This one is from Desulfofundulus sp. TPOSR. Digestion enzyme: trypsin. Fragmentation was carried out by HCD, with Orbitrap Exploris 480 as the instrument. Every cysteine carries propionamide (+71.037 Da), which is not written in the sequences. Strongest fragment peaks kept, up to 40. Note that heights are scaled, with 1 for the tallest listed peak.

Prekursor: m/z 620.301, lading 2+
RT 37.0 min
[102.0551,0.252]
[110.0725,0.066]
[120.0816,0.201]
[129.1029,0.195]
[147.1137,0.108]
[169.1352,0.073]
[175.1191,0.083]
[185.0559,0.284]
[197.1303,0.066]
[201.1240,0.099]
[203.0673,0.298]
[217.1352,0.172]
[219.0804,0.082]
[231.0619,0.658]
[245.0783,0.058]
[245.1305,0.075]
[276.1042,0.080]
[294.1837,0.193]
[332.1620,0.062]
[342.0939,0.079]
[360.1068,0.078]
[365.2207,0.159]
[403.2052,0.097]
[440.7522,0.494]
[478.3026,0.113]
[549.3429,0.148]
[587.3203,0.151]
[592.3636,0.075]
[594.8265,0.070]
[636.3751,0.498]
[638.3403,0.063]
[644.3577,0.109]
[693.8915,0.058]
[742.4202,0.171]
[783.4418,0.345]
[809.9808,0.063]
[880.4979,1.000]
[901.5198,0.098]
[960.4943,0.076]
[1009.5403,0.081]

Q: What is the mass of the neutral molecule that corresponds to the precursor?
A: That works out to 1238.587 Da: (m/z − 1.00728) × 2.

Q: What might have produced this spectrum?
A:
1. DDEPFSALAFK 99%

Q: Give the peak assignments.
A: {"y1": 147.11, "y2": 294.18, "y3": 365.22, "y4": 478.30, "y5": 549.34, "y6": 636.38, "y7": 783.44, "y8": 880.50, "y8++": 440.75, "y9": 1009.54, "b2": 231.06, "b3": 360.11, "y1-H2O": 129.10, "b3-H2O": 342.09, "a2": 203.07, "internal PF-CO": 217.14, "internal DE": 245.08, "internal PF": 245.13, "internal PFS": 332.16, "internal PFSALA": 587.32, "imm. E": 102.06, "imm. F": 120.08}

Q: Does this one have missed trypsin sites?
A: Missed cleavages: none.

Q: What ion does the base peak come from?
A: Identity of m/z 880.4979: y8 - the last 8 residues (PFSALAFK), charge 1+.

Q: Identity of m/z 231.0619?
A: For m/z 231.0619, the assignment is b2: the first 2 residues (DD), charge 1+.